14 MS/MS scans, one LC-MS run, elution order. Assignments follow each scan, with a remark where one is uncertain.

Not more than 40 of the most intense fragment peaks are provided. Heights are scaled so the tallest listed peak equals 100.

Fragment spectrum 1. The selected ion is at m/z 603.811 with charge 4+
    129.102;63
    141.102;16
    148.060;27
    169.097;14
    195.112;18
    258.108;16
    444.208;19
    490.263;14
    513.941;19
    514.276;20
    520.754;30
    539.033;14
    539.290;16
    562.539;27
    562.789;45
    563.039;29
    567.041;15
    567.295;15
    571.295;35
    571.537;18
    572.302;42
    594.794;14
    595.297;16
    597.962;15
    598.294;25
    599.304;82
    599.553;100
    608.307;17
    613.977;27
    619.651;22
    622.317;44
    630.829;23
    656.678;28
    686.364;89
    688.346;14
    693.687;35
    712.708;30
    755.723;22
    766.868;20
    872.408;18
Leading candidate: RPNNPPRPQGEKPAGNEKPAQE as its M+1 isotope (fairly high)
Peak identities:
int PA-CO 141.10
y1 148.06
int PA 169.10
int PP 195.11
y2-H2O 258.11
y4 444.21
b13+++ 490.26
b14+++ 513.94
b14+++ 13C 514.28
y10++ 520.75
y5 572.30
precursor-NH3++++ 599.30
precursor-NH3++++ 13C 599.55
b17+++ 613.98
b11++ 622.32
b18+++ 656.68
b12++ 686.36
b20+++ 712.71
y8 872.41

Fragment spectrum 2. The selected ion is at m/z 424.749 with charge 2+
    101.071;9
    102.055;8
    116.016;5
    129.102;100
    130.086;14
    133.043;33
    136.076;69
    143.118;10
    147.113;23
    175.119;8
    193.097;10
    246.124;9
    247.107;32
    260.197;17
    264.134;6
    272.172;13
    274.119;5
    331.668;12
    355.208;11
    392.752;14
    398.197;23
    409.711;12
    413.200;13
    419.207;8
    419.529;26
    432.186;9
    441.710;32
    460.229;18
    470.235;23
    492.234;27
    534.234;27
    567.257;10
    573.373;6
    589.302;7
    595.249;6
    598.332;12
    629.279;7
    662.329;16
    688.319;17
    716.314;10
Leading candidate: KLM[Oxidation]AELK (very low)
Peak identities:
immonium E 102.06
y1-H2O 129.10
y1-NH3 130.09
y1 147.11
y2 260.20
precursor-CH4SO++ 392.75
b5 589.30

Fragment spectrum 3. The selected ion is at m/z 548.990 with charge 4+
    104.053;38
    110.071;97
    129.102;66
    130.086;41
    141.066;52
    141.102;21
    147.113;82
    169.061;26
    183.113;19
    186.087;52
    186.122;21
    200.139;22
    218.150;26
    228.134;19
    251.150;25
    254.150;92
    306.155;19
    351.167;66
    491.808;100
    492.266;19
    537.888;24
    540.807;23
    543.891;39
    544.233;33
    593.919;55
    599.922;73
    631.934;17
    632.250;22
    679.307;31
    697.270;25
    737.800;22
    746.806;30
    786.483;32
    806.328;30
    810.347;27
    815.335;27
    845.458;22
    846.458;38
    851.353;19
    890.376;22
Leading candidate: ANIN[Ammonia-loss]PAHVDSEDHMESNMAK (medium)
Peak identities:
immonium M 104.05
immonium H 110.07
y1-H2O 129.10
y1-NH3 130.09
y1 147.11
b2-NH3 169.06
b2 186.09
y2-H2O 200.14
y2 218.15
int NI 228.13
int PAH 306.16
y14+++ 543.89
y16+++ 599.92
y6 679.31
y12++ 697.27
y13-H2O++ 737.80
y13++ 746.81
y14-H2O++ 806.33
y7 810.35
y14++ 815.34
y16-H2O++ 890.38

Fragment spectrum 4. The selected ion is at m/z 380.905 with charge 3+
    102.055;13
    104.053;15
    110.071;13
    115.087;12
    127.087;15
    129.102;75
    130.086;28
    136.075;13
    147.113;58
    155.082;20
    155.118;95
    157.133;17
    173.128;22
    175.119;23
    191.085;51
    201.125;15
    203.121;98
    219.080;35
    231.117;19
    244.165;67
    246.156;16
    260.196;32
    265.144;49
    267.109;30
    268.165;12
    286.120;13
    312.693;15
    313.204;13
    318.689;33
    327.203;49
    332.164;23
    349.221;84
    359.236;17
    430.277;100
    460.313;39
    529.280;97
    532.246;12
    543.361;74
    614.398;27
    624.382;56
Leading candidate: KLAEGT[Dehydrated]VTVIK (very low); alternatively KLAE[Dehydrated]GTVTVIK (very low)
Peak identities (top candidate):
immonium E 102.06
y1-H2O 129.10
y1-NH3 130.09
y1 147.11
y2 260.20
y6-NH3++ 313.20
y4 460.31

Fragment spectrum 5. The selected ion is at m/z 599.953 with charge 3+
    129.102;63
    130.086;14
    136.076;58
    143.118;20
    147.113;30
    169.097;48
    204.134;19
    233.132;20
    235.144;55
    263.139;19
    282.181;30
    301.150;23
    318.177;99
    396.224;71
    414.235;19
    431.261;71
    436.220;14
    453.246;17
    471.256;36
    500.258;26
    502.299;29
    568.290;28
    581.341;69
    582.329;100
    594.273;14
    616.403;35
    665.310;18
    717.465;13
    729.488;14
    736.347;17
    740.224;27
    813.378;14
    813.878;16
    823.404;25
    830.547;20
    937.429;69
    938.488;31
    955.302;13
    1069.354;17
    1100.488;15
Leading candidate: C[Pyro-carbamidomethyl]THDNETNNLEIVKK (very low)
Peak identities:
y1-H2O 129.10
y1-NH3 130.09
y1 147.11
precursor-NH3+++ 594.27
y5 616.40
y6 729.49
b6 740.22
b9 1069.35

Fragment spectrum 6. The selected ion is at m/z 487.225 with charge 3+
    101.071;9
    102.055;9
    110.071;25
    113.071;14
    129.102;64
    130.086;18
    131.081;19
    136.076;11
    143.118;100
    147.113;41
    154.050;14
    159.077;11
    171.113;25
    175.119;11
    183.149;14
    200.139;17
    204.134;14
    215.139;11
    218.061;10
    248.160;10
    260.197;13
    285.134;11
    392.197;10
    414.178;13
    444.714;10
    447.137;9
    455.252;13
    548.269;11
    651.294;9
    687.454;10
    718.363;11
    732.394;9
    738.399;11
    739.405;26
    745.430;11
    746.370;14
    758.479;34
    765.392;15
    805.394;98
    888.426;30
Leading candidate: GTEFHPGN[Deamidated]NIGMGK (low); alternatively GTEFHPGNN[Deamidated]IGMGK (low)
Peak identities (top candidate):
immonium E 102.06
immonium H 110.07
y1-H2O 129.10
y1-NH3 130.09
a2 131.08
y1 147.11
b2 159.08
y2 204.13
y4 392.20
int EFH 414.18
y9++ 444.71
y12++ 651.29
y9 888.43

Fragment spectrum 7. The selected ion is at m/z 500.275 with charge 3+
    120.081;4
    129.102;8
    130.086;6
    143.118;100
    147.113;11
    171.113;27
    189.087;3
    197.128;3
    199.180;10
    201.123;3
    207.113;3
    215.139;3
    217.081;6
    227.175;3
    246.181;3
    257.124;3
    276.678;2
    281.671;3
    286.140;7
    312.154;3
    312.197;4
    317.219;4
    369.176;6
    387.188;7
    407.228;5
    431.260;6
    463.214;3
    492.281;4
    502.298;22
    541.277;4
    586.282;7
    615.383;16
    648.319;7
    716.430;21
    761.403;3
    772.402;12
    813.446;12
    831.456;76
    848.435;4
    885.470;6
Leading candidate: QID[Dehydrated]KLASLDDVTAK (very low)
Peak identities:
y1-H2O 129.10
y1-NH3 130.09
y1 147.11
y2-NH3 201.12
b5-H2O++ 281.67
b10++ 541.28
y6 648.32
y7 761.40
y8 848.44

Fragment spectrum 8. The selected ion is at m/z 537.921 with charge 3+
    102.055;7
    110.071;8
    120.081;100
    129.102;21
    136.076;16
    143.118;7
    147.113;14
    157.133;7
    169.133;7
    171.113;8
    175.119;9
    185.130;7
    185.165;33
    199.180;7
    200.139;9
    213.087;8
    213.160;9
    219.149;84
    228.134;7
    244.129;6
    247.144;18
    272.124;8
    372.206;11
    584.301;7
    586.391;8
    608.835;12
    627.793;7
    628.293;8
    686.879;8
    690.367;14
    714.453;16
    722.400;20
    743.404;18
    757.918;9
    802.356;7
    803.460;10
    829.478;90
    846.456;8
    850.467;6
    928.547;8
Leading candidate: ENIC[Carbamidomethyl]DIDKDFVSR as its M+1 isotope (very low)
Peak identities:
a1 102.06
immonium F 120.08
y1 175.12
y10++ 627.79
y10++ 13C 628.29

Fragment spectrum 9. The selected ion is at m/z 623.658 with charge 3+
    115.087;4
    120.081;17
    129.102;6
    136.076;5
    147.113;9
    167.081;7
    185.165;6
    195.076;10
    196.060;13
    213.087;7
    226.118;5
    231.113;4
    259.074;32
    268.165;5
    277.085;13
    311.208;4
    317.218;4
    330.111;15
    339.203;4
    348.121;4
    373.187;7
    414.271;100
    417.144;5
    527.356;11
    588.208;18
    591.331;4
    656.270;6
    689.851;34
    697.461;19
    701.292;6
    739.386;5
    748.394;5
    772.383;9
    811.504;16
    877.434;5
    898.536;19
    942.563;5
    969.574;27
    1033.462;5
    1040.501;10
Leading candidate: AAFTVPAGIYEASASEKR as its M+1 isotope (fairly high)
Peak identities:
a2 115.09
immonium F 120.08
immonium Y 136.08
b4-H2O 373.19
y13++ 689.85
y14++ 739.39
y7 748.39
y8 877.43
y9 1040.50

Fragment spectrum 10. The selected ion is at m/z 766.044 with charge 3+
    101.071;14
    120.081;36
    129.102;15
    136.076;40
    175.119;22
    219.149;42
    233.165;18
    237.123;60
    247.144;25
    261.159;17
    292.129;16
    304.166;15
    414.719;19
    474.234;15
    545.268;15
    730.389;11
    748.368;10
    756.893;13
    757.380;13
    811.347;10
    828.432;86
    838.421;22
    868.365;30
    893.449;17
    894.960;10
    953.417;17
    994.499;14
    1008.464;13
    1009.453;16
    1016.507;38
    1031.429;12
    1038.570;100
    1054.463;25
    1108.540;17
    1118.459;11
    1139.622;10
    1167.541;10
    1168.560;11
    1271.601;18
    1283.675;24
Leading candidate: TYN[Deamidated]GAIGMDDQKNVIQTVAEK (low)
Peak identities:
immonium Q 101.07
y1-H2O 129.10
immonium Y 136.08
a2 237.12
y15++ 838.42
y16++ 894.96
y19++ 1016.51

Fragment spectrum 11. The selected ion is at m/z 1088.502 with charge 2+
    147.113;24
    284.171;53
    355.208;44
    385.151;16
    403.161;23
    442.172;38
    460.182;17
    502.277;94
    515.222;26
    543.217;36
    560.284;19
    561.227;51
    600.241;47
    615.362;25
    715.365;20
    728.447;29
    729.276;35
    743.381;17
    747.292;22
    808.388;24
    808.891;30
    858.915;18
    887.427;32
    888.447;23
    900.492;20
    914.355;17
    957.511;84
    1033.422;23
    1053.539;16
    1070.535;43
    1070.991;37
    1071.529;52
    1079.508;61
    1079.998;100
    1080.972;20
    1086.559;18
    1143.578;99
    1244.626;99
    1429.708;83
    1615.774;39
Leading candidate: FN[Ammonia-loss]GTGTGEGQTGEGGDLIFAHK (medium)
Peak identities:
y1 147.11
y2 284.17
y3 355.21
b4-H2O 385.15
b4 403.16
b5-H2O 442.17
b5 460.18
y4 502.28
b6-H2O 543.22
b6 561.23
b7-H2O 600.24
y5 615.36
y6 728.45
b8-H2O 729.28
b8 747.29
y16++ 808.39
y16++ 13C 808.89
y17++ 858.92
y18++ 887.43
y8 900.49
b10-H2O 914.36
y9 957.51
b11 1033.42
precursor-NH3++ 1080.00
y10 1086.56
y11 1143.58
y12 1244.63
y14 1429.71
y16 1615.77

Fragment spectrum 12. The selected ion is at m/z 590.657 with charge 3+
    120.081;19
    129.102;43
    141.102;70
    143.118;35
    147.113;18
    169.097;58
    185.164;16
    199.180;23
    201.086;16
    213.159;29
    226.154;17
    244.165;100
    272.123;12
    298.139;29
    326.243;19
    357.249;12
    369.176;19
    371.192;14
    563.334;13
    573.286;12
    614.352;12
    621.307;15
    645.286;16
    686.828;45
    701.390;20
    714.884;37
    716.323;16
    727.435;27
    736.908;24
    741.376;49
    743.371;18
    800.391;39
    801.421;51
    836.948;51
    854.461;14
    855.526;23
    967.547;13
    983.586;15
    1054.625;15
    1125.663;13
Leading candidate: PAEAFEAAQKLQELPK (fairly high)
Peak identities:
immonium F 120.08
y1-H2O 129.10
a2 141.10
y1 147.11
b2 169.10
int AE 201.09
y2-H2O 226.15
y2 244.17
int AEA 272.12
b3 298.14
y3 357.25
b4 369.18
int LQE 371.19
y10++ 563.33
y5 614.35
b6 645.29
y12++ 701.39
b7 716.32
y6 727.44
y13++ 736.91
y14++ 801.42
y15++ 836.95
y7 855.53
y8 983.59
y9 1054.63
y10 1125.66

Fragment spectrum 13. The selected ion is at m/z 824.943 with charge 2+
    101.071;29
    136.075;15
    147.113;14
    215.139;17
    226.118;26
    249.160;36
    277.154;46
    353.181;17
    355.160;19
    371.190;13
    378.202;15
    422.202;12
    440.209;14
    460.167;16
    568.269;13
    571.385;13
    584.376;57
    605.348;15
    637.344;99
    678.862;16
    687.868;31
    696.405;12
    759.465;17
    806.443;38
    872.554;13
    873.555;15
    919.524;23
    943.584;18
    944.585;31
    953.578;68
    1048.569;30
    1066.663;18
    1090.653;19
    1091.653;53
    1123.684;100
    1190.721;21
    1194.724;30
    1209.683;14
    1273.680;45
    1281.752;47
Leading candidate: TN[Deamidated]GGEVFALTSPLITK (fairly high)
Peak identities:
y1 147.11
b5 460.17
y5 571.39
y7 759.47
y8 872.55
y9 943.58
y10 1090.65

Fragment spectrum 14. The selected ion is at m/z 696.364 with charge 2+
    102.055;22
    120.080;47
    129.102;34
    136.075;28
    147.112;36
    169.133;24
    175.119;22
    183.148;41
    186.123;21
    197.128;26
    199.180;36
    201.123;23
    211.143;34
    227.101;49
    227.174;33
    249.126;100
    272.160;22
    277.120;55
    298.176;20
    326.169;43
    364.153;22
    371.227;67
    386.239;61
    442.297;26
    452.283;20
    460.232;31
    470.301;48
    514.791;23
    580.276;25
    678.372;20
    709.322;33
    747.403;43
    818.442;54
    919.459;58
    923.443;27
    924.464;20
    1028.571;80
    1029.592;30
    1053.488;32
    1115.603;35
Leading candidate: M[Dioxidation]ISPLAFVDPAAK (fairly high)
Peak identities:
immonium F 120.08
y1-H2O 129.10
y1 147.11
int PL-CO 183.15
y2-NH3 201.12
int PL 211.14
a2 249.13
y3-NH3 272.16
b2 277.12
int ISP 298.18
b3 364.15
y4 386.24
y10++ 514.79
y7 747.40
y8 818.44
y10 1028.57
y11 1115.60

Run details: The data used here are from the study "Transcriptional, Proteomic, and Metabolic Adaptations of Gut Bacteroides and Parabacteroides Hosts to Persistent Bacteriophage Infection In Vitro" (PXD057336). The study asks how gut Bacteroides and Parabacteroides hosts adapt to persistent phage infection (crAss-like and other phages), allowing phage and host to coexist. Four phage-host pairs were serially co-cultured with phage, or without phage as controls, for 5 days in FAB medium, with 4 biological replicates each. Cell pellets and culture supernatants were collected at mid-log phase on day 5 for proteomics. Proteins were subjected to digestion with trypsin. These are HCD spectra acquired on Orbitrap Exploris 480.